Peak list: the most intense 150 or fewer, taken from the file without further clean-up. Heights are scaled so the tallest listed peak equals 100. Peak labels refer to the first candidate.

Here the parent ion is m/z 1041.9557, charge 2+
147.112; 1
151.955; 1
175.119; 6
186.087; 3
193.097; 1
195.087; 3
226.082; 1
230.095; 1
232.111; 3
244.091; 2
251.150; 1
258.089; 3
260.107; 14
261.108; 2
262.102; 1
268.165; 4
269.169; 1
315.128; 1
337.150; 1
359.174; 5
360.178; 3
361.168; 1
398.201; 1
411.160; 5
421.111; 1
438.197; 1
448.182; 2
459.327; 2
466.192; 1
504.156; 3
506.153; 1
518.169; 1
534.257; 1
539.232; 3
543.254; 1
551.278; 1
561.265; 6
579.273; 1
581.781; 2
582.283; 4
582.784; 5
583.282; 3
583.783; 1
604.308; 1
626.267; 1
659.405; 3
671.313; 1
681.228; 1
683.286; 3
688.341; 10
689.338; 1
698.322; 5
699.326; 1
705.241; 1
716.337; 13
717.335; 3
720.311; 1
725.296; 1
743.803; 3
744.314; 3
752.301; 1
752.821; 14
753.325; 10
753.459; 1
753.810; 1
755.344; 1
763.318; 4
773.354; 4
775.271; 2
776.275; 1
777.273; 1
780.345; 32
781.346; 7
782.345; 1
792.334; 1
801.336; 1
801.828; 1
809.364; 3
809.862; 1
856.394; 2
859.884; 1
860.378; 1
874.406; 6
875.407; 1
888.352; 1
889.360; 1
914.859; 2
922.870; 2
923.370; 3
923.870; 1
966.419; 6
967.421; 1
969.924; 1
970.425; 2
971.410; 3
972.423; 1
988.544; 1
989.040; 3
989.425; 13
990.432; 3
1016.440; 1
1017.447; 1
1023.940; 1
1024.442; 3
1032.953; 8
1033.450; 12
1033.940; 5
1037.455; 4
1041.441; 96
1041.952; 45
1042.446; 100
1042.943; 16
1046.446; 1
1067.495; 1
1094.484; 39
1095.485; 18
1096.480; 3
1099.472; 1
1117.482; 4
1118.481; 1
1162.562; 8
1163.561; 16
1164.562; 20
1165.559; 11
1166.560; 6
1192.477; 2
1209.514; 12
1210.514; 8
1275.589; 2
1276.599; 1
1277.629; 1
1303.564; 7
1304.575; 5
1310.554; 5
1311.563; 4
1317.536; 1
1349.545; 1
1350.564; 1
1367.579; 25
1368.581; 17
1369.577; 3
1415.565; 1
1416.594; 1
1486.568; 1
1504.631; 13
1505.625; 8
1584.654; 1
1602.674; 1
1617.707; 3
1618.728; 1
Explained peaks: 1042.446 (prec++ isotope) | 1041.952 (prec++) | 1094.484 (y10) | 780.345 (y7) | 1367.579 (y13) | 1095.485 (y10 isotope) | 1368.581 (y13 isotope) | 1042.943 (prec++ 2nd isotope) | 752.821 (y14++) | 989.425 (b10) | 1504.631 (y14) | 716.337 (b7) | 1209.514 (y11) | 1033.450 (prec-NH3++) | 688.341 (a7) | 753.325 (y14++ isotope) | 1032.953 (prec-H2O++) | 1505.625 (y14 isotope) | 1210.514 (y11 isotope) | 1303.564 (b13) | 781.346 (y7 isotope) | 966.419 (y8) | 175.119 (y1) | 561.265 (b6-H2O) | 874.406 (b9) | 1310.554 (y12) | 1304.575 (b13 isotope) | 411.160 (int. HGTN(+0.98)) | 698.322 (b7-H2O) | 773.354 (b8) | 1311.563 (y12 isotope) | 763.318 (y7-NH3) | 1037.455 (y9) | 1117.482 (b12) | 717.335 (b7 isotope) | 195.087 (int. HG) | 1096.480 (y10 2nd isotope) | 990.432 (b10 isotope) | 539.232 (y4) | 743.803 (y14-H2O++) | 744.314 (y14-NH3++) | 683.286 (y6) | 1617.707 (y15) | 971.410 (b10-H2O) | 809.364 (y15++) | 1369.577 (y13 2nd isotope) | 244.091 (int. N(+0.98)GA) | 970.425 (y18++ isotope) | 856.394 (b9-H2O) | 448.182 (b5-H2O) | 1192.477 (y11-NH3) | 875.407 (b9 isotope) | 792.334 (b17-H2O++) | 967.421 (y8 isotope) | 689.338 (a7 isotope) | 1046.446 (b11) | 466.192 (b5) | 626.267 (y5) | 1118.481 (b12 isotope) | 1350.564 (y13-NH3) | 1349.545 (y13-H2O) | 438.197 (a5) | 579.273 (b6) | 755.344 (b8-H2O) | 809.862 (y15++ isotope) | 699.326 (b7-H2O isotope) | 969.924 (y18++) | 859.884 (y16++) | 720.311 (b15-H2O++) | 551.278 (a6) | 251.150 (int. LH) | 782.345 (y7 2nd isotope) | 1099.472 (b12-H2O) | 1584.654 (b17-NH3) | 801.336 (b17++)
Best candidate: GSGYTLHGTN(+0.98)GAWPGSGFC(+57.02)R 0.99
Calculated monoisotopic mass: 2081.9014 Da | Error: -2.2 ppm | Explained intensity: 66% | Backbone bonds with an ion: 16 of 19 | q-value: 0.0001 | Protein's organism: Nematostella vectensis | Order taken from the database: G1-S2, G3-Y4, F18-C19

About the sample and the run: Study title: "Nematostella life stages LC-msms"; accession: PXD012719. Sample species: Nematostella vectensis. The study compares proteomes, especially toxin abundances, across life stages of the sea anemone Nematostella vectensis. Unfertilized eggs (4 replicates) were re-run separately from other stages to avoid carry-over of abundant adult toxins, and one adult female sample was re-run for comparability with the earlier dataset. Proteins were cut into peptides with trypsin. The spectra come from Q Exactive, and fragmentation was by HCD.